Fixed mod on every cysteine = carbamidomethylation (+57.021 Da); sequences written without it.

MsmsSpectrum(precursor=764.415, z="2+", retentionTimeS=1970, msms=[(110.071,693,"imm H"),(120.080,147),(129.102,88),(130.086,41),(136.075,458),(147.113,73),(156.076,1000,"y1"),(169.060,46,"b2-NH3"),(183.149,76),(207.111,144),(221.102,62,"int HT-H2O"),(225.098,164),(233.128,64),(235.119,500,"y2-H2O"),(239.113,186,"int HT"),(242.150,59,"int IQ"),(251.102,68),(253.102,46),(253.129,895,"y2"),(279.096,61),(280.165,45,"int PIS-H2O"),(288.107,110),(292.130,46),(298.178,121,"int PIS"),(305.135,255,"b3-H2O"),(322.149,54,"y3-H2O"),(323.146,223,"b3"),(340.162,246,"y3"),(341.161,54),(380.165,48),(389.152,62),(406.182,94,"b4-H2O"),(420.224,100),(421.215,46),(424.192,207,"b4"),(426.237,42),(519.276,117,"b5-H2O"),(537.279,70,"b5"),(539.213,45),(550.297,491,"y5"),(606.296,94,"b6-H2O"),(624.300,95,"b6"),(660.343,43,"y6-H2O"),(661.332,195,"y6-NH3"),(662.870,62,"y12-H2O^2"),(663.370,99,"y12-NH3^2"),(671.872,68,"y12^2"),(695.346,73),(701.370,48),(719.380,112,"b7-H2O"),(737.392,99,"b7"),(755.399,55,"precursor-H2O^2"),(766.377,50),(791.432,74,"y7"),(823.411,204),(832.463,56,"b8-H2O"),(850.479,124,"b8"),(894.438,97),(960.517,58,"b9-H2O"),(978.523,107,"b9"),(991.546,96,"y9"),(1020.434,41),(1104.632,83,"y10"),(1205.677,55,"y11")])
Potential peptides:
- GQHTLSLIQPISPH: high, 99%
Modified residues: none; Monoisotopic mass: 1526.8205 Da; Backbone bonds with an ion: 11 of 13; Source protein: Alpha-2-macroglobulin isoform X1 (LOC106612536, A0ABM3FAW8); Protein positions: 454-467; Measured neutral mass: 1526.815 Da

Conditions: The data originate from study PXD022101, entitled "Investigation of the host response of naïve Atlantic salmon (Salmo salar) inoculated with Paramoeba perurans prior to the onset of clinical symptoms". Sample: Salmo salar. Proteins were subjected to digestion with trypsin. Instrument and fragmentation method: Q Exactive, HCD.